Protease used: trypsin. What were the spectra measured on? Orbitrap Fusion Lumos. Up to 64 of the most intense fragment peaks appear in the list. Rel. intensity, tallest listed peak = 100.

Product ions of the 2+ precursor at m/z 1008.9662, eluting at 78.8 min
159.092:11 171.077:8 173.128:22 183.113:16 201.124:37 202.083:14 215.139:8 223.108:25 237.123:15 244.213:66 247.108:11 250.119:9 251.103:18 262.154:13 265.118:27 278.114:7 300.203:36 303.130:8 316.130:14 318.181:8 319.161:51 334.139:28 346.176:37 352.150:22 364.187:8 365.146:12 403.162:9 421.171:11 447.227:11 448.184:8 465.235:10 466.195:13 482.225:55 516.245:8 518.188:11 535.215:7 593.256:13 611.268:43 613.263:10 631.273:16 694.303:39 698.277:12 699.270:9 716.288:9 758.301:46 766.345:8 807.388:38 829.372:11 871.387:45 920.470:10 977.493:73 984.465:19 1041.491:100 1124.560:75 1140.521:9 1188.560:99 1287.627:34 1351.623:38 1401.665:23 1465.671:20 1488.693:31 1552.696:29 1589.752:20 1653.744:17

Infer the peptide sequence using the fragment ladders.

The precursor at m/z 1008.9662, charge 2+, has a neutral mass of 2015.918 Da.

In the y series, reading runs from the C-terminus and begins at water plus a proton (19.018):
y(n) 319.161: +300.143 = a gap, not read here
y(n) 482.225: +163.064 = Y
y(n) 611.268: +129.043 = E
y(n) 758.301: +147.033 = M(+15.99)
y(n) 871.387: +113.086 = L/I
y(n) 984.465: +113.078 = L/I
y(n) 1041.491: +57.026 = G
y(n) 1188.560: +147.069 = F
y(n) 1351.623: +163.063 = Y
y(n) 1465.671: +114.048 = N
y(n) 1552.696: +87.025 = S
y(n) 1653.744: +101.048 = T
Interval from the last y ion to the full peptide (MH+): 363.18 = a gap, not read here

b fragments, read from the N-terminus, starting with one proton (1.007):
b2 201.124: +200.117 = a gap that may be L/I + S, or T + V (this step gives no order)
b3 364.187: +163.063 = Y
b4 465.235: +101.048 = T
b(n) 829.372: +364.137 = a gap, not read here

Sequence with mass gaps: <gap 200.117>YTSNYFGLLM[+15.9949]EY<gap 300.143>. L is written for L/I.

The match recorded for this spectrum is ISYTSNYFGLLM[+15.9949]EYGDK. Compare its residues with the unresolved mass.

200.117: IS, 200.116 by calculation
300.143: GDK, 300.143 by calculation
Calculated mass 2015.919 Da; observed 2015.918 Da.

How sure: firm
Peak annotations: 1041.491 [y9+], 1188.560 [y10+], 1124.560 [y10-CH4SO+], 977.493 [y9-CH4SO+], 482.225 [y4+], 319.161 [y3+], 758.301 [y6+], 871.387 [y7+], 611.268 [y5+], 694.303 [y6-CH4SO+], 807.388 [y7-CH4SO+], 1351.623 [y11+], 201.124 [b2+], 346.176 [b3-H2O+], 1287.627 [y11-CH4SO+], 1488.693 [y13-CH4SO+], 1552.696 [y13+], 334.139 [internal SYT-H2O], 265.118 [internal YT], 223.108 [internal SY-CO], 1401.665 [y12-CH4SO+], 173.128 [a2+], 352.150 [internal SYT], 1589.752 [y14-CH4SO+], 1465.671 [y12+], 984.465 [y8+], 251.103 [internal SY], 1653.744 [y14+], 183.113 [b2-H2O+], 237.123 [internal YT-CO], 202.083 [internal SN], 593.256 [y5-H2O+], 466.195 [internal YTSN], 365.146 [internal SNY], 247.108 [internal YT-H2O], 829.372 [b7+], 447.227 [b4-H2O+], 920.470 [y8-CH4SO+], 465.235 [b4+], 250.119 [internal NY-CO], 303.130 [internal TSN], 364.187 [b3+], 318.181 [internal FGL], 278.114 [internal NY]